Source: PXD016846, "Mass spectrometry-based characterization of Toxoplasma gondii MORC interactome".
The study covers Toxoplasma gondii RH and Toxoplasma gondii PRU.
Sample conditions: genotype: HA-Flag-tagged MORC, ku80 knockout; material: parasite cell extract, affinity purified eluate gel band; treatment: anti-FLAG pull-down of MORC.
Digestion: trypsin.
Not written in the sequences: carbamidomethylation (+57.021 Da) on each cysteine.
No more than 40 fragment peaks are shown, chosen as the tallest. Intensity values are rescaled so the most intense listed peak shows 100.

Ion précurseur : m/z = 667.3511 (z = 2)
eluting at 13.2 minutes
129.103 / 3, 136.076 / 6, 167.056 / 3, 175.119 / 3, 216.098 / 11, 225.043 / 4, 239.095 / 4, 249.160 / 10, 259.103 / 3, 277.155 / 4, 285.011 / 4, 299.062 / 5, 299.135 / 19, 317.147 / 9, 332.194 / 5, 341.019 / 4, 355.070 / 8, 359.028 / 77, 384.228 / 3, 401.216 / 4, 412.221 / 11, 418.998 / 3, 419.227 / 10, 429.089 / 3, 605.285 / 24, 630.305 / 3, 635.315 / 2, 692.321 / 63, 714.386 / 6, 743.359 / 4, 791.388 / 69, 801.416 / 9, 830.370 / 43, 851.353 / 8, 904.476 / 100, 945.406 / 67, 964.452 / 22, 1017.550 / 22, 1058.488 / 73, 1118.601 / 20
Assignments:
- 332.19: y4
- 419.23: y5 +S
- 605.29: y7 +GE
- 692.32: y8 +S
- 791.39: y9 +V
- 904.48: y10 +I
- 1017.55: y11 +I
- 1118.60: y12 +T
- 216.10: b2 +SQ
- 317.15: b3 +T
- 129.10: y1-H2O
- 401.22: y5-H2O
- 299.14: b3-H2O
- 412.22: b4-H2O
Proposed peptides:
1) SQTIIVSGESGAGK, 0.99
Error: -0.6 ppm
Intensity explained: 49%
Order taken from the database: S1-Q2, G8-E9, G11-K14